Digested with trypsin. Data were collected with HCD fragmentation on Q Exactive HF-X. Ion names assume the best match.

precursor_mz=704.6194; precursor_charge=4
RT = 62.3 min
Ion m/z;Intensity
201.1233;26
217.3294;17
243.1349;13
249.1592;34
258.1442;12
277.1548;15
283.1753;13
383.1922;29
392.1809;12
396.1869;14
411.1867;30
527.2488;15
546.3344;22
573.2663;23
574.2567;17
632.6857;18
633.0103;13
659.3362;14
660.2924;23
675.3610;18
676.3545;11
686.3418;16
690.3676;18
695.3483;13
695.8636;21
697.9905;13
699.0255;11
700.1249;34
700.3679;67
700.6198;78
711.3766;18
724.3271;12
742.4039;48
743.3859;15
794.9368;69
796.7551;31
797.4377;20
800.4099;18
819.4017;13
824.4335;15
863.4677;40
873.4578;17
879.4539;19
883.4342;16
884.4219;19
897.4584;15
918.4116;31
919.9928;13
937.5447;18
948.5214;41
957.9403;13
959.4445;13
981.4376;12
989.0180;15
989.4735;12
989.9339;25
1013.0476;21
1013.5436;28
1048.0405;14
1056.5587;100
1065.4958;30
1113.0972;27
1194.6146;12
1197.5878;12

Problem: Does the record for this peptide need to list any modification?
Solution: No modifications to list.

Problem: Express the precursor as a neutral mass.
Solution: 2814.448 Da = 4 × (m/z − 1.00728).

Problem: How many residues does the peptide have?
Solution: The peptide has 25 residues.

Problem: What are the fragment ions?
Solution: y5 = 546.3344, y6 +E = 675.3610, y8 +GF = 879.4539, y14^2+ = 794.9368, y15^2+ +H = 863.4677, y16^2+ +L = 919.9928, y17^2+ +G = 948.5214, y17^3+ = 632.6857, y18^2+ +E = 1013.0476, y19^2+ +S = 1056.5587, y20^2+ +I = 1113.0972, y20^3+ = 742.4039, y21^2+ +Y = 1194.6146, y21^3+ = 796.7551, b14^2+ = 797.4377, y2-18 = 258.1442, y19-17^2+ = 1048.0405, b4-17 = 411.1867, b5-18 = 573.2663, b5-17 = 574.2567, b6-18 = 686.3418, b9-18 = 959.4445, b18-17^2+ = 989.0180, b22-18^2+ = 1197.5878, p-18^4+ = 700.1249, p-17^4+ = 700.3679, int. IS = 201.1233, int. LY-28 = 249.1592, int. LY = 277.1548, int. DLY = 392.1809, p-17^4+ iso1 = 700.6198, y18^2+ iso1 = 1013.5436

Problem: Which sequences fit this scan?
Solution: QADLYISEGLHPRIITEGFEAAKEK, 99%

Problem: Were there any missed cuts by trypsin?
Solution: 2, on the C-terminal side of R13 and K23.

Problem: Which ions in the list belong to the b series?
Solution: b14.

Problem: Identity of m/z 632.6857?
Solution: The ion at m/z 632.6857 is y17^3+, corresponding to the last 17 residues (GLHPRIITEGFEAAKEK), charge 3+.